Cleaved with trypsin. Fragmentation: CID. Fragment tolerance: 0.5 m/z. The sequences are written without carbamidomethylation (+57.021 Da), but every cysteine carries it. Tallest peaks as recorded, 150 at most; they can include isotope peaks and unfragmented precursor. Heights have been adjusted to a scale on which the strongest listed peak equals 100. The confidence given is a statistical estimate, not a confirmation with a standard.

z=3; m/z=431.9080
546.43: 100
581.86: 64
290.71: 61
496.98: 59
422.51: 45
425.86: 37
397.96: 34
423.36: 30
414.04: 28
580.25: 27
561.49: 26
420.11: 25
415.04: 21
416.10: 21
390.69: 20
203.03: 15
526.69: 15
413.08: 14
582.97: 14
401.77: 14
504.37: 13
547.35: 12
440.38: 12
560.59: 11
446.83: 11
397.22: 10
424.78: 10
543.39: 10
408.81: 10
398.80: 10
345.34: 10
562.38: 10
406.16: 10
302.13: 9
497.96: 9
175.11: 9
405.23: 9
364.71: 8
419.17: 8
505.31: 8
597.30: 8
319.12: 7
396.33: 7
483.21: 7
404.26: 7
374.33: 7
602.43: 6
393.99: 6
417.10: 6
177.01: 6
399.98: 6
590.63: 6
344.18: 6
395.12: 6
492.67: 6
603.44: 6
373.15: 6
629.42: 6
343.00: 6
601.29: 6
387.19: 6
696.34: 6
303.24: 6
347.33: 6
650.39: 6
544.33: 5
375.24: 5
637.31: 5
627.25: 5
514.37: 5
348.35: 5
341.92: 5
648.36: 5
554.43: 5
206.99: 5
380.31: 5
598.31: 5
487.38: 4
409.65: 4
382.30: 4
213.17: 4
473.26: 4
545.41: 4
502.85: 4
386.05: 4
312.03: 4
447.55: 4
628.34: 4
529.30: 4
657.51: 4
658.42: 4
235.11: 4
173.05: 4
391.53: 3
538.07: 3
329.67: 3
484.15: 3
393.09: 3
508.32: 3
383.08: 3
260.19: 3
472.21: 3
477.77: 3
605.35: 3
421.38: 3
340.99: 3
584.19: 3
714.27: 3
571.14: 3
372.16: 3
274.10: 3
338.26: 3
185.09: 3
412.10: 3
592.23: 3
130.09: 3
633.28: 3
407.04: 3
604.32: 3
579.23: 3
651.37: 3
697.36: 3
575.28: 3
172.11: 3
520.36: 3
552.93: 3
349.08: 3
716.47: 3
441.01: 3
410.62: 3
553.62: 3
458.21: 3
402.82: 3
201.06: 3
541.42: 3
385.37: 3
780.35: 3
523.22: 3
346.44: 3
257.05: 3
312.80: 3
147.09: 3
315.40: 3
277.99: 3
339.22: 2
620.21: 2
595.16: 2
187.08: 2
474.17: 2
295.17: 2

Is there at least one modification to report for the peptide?
Negative.

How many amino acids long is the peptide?
The peptide is 13 residues long.

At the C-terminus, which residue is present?
R = arginine.

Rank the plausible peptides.
MAVLVSLPGGGHR (very strong, 99%)

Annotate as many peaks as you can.
175.11: y1, 203.03: b2, 290.71: y6++, 302.13: b3, 312.03: y2, 364.71: y11+++, 390.69: y8++, 397.22: b4-H2O or b8-H2O++, 406.16: b8++, 440.38: y9++, 496.98: y10++, 546.43: y11++, 560.59: b12++, 580.25: y6, 581.86: y12++, 601.29: b6, 714.27: b7, 780.35: y8

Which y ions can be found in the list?
y1, y2, y6, y8, y9, y10, y11 and y12.

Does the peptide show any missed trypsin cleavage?
None.

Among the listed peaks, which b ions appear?
b2, b3, b6, b7, b8 and b12.